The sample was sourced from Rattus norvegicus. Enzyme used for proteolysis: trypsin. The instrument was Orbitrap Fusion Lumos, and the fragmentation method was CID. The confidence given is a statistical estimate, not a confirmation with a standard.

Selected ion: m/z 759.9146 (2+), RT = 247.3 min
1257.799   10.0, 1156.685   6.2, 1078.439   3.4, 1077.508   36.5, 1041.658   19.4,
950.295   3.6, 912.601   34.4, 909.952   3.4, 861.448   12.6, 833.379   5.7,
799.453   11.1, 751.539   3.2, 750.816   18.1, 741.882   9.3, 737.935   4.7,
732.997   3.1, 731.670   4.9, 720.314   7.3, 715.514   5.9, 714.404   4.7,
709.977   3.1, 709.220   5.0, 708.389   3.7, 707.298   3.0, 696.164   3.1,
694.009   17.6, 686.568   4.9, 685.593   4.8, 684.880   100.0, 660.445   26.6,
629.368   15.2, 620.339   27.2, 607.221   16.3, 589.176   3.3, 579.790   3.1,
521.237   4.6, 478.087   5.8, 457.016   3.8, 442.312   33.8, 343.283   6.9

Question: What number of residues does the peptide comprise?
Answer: Its length is 11 residues.

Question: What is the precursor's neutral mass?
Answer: Subtract 1.00728 from the m/z and multiply the result by 2: 1517.815 Da.

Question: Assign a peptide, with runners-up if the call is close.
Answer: [TMT6plex]-LVPFLLEDTEN 99%

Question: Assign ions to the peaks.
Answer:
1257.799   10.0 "unassigned", 1156.685   6.2 "b8", 1078.439   3.4 "unassigned", 1077.508   36.5 "y9", 1041.658   19.4 "b7",
950.295   3.6 "unassigned", 912.601   34.4 "b6", 909.952   3.4 "unassigned", 861.448   12.6 "unassigned", 833.379   5.7 "y7",
799.453   11.1 "unassigned", 751.539   3.2 "unassigned", 750.816   18.1 "unassigned", 741.882   9.3 "unassigned", 737.935   4.7 "unassigned",
732.997   3.1 "unassigned", 731.670   4.9 "unassigned", 720.314   7.3 "y6", 715.514   5.9 "unassigned", 714.404   4.7 "unassigned",
709.977   3.1 "unassigned", 709.220   5.0 "unassigned", 708.389   3.7 "unassigned", 707.298   3.0 "unassigned", 696.164   3.1 "unassigned",
694.009   17.6 "unassigned", 686.568   4.9 "unassigned", 685.593   4.8 "unassigned", 684.880   100.0 "unassigned", 660.445   26.6 "unassigned",
629.368   15.2 "unassigned", 620.339   27.2 "unassigned", 607.221   16.3 "y5", 589.176   3.3 "unassigned", 579.790   3.1 "unassigned",
521.237   4.6 "unassigned", 478.087   5.8 "unassigned", 457.016   3.8 "unassigned", 442.312   33.8 "b2", 343.283   6.9 "unassigned"